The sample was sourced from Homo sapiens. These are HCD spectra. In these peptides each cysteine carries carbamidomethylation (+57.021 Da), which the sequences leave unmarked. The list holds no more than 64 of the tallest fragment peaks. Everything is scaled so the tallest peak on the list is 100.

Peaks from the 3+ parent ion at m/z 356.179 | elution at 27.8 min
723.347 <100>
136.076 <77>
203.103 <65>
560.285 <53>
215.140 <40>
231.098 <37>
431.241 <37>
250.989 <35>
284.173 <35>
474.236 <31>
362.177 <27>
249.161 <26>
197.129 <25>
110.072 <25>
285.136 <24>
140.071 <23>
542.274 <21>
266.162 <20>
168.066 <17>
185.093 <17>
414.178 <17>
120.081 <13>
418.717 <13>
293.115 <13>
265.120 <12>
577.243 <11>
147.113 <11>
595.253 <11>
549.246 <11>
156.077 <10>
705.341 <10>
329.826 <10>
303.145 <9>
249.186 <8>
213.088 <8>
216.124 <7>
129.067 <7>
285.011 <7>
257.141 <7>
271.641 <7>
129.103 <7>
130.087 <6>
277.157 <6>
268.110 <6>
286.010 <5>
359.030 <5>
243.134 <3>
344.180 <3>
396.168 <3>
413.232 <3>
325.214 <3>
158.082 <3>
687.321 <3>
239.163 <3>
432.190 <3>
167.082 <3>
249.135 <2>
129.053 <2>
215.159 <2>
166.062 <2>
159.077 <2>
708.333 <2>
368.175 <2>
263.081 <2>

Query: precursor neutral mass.
The expression (m/z − 1.00728) × 3 evaluates to 1065.515 Da.

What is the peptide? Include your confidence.
* TEIYEFHK (confident)

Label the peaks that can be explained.
H immonium: 110.07
F immonium: 120.08
y1-H2O: 129.10
y1-NH3: 130.09
Y immonium: 136.08
y1: 147.11
a2: 203.10
b2-H2O: 213.09
internal EI-CO: 215.14
y3^2: 216.12
b2: 231.10
internal EI: 243.13
internal IY-CO: 249.16
internal FH-CO: 257.14
internal YE-CO: 265.12
y2-H2O: 266.16
y4-H2O^2: 271.64
internal IY: 277.16
y2: 284.17
internal FH: 285.14
internal YE: 293.12
b3: 344.18
y5^2: 362.18
internal EFH-H2O: 396.17
y3-H2O: 413.23
internal EFH: 414.18
y6^2: 418.72
y3: 431.24
y7-H2O^2: 474.24
y4-H2O: 542.27
y4: 560.29
internal YEFH: 577.24
y5-H2O: 705.34
y5: 723.35